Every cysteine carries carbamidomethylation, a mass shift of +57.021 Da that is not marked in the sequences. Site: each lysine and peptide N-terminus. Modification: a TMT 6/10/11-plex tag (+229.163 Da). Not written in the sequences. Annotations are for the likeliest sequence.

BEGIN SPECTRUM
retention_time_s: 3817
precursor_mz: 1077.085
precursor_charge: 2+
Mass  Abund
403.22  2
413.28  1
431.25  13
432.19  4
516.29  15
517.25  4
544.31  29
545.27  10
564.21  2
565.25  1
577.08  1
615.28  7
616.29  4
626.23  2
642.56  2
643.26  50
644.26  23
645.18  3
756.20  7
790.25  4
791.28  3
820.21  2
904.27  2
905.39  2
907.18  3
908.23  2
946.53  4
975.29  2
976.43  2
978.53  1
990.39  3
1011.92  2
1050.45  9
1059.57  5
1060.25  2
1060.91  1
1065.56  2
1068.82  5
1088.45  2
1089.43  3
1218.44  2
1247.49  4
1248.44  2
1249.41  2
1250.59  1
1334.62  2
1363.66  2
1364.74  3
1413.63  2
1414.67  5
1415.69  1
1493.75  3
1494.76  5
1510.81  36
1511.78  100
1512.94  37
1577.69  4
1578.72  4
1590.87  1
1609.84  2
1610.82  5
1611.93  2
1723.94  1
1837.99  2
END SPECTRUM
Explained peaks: 403.22 is a2; 431.25 is b2; 516.29 is a3; 544.31 is b3; 545.27 is b3 13C; 564.21 is y4; 615.28 is a4; 643.26 is b4; 644.26 is b4 13C; 756.20 is y13(2+); 790.25 is y6; 904.27 is y7; 1065.56 is b8; 1088.45 is y9; 1493.75 is y13-NH3; 1510.81 is y13
Candidates, best first:
1. SNLVPPVELANPENQFR (secure)
Molecular formula: C93[13C]4H154N25[15N]O29
Theoretical neutral mass: 2152.1480 Da
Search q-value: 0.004
Protein match: Guanine nucleotide-binding protein G(s) subunit alpha isoforms short (GNAS, P63092)
Protein positions: 111-127
Neutral mass: 2152.155 Da
Order taken from the database: S1-N2, P5-E8, L9-A10, P12-E13, N14-R17

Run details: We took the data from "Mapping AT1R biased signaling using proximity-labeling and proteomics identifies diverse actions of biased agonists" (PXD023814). The sample analysed here came from Homo sapiens. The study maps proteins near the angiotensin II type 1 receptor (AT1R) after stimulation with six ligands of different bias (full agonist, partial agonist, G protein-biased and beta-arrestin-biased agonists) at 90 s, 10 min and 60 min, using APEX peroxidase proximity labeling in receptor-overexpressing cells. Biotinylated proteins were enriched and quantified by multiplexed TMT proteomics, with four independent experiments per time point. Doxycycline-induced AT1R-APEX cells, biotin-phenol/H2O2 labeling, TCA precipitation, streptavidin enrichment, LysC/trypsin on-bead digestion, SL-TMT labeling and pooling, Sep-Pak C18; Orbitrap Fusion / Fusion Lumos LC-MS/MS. Sample details: material: cells (streptavidin-enriched proximity-labeled proteins); genotype: doxycycline-inducible AT1R-APEX overexpression; extract: biotin-streptavidin enrichment; method: TMT multiplexed labeling, Orbitrap. Proteins were digested with trypsin. Ions fragmented via CID. MS2 resolution: low (0.5 m/z tolerance).